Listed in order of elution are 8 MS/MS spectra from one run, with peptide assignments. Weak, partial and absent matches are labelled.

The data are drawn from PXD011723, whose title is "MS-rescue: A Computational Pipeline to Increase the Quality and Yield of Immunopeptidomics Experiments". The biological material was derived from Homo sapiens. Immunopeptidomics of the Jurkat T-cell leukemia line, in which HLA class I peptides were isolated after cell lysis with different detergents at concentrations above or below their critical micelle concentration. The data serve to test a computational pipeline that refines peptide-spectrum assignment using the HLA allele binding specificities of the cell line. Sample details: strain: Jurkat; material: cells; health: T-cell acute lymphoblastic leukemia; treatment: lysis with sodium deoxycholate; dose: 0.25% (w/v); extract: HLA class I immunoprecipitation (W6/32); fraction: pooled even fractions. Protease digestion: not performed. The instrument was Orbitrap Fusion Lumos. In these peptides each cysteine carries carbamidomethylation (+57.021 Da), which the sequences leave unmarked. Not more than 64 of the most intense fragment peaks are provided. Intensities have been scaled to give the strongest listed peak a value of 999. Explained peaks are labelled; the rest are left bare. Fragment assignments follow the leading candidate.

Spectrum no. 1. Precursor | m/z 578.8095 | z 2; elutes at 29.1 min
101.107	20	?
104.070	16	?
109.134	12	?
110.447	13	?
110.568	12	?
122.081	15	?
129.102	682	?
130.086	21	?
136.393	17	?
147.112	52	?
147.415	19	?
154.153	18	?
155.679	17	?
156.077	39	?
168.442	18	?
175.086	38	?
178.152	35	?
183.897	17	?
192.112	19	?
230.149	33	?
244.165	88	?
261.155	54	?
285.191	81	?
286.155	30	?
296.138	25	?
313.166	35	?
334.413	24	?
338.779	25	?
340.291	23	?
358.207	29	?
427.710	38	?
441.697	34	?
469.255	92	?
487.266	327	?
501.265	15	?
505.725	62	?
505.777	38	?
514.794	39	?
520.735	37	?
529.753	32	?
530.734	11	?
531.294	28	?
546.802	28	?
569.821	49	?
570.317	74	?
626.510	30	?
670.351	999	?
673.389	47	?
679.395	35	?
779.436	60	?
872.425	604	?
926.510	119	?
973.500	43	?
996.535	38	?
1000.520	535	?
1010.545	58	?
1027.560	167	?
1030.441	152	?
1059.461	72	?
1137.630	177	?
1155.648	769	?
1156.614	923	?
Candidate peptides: unidentified
Observed mass: 1155.604 Da

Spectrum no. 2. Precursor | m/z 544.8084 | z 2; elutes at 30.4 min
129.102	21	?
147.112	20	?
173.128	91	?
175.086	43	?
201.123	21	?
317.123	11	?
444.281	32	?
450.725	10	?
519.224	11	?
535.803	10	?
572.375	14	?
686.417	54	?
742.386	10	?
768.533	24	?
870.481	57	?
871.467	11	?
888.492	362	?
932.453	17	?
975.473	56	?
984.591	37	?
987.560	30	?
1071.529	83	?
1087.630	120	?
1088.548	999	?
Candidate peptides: unknown
Observed mass: 1087.602 Da

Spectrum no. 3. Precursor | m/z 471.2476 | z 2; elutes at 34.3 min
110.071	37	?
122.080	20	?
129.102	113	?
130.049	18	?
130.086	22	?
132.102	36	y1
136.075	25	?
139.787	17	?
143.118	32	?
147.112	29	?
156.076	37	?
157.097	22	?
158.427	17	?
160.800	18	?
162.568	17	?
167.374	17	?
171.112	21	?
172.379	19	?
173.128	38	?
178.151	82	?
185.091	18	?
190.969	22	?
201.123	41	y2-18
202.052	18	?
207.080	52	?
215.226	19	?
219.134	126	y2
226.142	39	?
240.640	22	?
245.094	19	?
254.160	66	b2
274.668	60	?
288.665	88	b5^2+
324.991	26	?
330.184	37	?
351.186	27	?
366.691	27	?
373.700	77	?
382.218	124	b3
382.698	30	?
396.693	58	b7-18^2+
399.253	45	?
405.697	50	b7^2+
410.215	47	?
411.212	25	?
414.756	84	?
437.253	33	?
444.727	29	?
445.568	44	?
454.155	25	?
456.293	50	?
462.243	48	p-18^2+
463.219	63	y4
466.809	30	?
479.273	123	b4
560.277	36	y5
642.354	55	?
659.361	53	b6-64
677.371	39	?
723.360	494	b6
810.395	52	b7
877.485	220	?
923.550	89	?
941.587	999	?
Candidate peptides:
1. PRQPPM(ox)SL: 90%
Mods: oxidation on M6; Error: +0.6 ppm; Share of listed intensity explained: 33%; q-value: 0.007; Source protein: Protein flightless-1 homolog (FLII, Q13045); Position in protein: 883-890; Observed mass: 940.481 Da

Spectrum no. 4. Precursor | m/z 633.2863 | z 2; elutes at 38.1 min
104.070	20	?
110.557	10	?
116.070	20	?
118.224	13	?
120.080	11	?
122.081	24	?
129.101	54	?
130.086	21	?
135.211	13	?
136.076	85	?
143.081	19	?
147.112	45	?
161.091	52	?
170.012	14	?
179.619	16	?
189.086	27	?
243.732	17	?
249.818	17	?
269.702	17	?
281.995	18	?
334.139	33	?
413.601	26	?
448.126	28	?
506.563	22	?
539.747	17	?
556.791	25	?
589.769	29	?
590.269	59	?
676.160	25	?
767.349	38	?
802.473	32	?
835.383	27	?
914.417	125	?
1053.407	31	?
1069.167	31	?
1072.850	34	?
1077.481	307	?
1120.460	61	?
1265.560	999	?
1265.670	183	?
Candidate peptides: none found
Observed mass: 1264.558 Da

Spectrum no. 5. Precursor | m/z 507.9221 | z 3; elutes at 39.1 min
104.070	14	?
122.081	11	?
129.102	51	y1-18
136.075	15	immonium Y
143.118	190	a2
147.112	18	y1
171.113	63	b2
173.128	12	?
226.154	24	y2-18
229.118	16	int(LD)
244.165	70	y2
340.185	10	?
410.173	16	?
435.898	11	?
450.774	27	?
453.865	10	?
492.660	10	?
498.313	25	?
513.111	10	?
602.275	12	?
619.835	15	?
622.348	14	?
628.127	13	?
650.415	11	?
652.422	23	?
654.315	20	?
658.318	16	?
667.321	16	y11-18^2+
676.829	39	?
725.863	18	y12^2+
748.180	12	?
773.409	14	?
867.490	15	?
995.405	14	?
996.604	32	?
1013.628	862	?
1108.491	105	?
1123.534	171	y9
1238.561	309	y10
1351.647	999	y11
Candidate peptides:
1. AVLDYENRESTPK: 95%
Mods: none; Error: -1.7 ppm; Share of listed intensity explained: 59%; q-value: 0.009; Source protein: Glucose-induced degradation protein 8 homolog (GID8, Q9NWU2); Position in protein: 179-191; Observed mass: 1520.744 Da

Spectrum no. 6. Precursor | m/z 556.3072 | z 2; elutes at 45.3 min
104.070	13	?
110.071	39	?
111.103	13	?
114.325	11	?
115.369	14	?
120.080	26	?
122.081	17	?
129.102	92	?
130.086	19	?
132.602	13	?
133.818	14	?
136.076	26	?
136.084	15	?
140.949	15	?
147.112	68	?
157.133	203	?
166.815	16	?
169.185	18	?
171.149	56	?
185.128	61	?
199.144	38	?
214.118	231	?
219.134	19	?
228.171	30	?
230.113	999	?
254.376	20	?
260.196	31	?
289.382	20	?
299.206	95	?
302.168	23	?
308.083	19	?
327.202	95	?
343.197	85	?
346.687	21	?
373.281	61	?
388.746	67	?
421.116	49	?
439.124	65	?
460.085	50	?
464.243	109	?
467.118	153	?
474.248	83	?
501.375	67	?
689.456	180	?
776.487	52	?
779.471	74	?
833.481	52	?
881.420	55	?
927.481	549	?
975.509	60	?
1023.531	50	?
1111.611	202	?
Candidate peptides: none found
Observed mass: 1110.600 Da

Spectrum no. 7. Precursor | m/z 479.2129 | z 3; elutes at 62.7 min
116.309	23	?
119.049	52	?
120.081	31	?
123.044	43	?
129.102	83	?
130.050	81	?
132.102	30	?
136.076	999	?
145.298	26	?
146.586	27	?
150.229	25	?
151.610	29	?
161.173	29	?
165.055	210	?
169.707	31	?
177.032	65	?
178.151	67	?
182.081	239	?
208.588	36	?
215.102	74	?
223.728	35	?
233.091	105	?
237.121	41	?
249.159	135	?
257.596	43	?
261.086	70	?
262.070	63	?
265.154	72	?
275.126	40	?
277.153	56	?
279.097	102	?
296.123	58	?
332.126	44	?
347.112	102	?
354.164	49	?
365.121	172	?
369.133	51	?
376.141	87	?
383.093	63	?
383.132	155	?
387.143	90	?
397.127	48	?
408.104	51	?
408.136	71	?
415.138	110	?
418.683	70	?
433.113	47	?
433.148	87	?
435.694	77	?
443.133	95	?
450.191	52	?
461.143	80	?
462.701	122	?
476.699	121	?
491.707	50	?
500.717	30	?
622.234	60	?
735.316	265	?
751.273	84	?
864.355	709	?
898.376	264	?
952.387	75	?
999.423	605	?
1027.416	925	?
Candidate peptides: no reliable match
Observed mass: 1434.617 Da

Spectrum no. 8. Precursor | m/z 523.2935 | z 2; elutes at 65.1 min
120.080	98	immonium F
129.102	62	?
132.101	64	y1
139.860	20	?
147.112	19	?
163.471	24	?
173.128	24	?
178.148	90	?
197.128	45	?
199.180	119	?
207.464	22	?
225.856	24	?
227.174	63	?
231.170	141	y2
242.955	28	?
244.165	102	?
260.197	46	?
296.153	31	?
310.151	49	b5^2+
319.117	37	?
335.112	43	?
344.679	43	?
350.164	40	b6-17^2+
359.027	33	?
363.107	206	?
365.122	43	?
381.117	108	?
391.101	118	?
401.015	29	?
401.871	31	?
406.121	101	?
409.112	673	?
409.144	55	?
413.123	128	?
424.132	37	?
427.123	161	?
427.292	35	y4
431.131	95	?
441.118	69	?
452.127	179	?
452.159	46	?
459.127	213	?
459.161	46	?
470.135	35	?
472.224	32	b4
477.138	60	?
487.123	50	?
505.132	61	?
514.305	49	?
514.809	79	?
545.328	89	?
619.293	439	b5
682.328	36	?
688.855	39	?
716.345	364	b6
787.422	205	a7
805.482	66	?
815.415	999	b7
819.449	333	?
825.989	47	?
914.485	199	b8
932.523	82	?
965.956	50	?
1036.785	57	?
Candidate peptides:
1. NRSNFPVVL: 85%
2. none of these: 15%
Mods: none; Error: +0.8 ppm; Share of listed intensity explained: 38%; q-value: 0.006; Source protein: Putative serine/threonine-protein phosphatase 4 regulatory subunit 1-like (PPP4R1L, Q9P1A2); Position in protein: 119-127; Observed mass: 1044.572 Da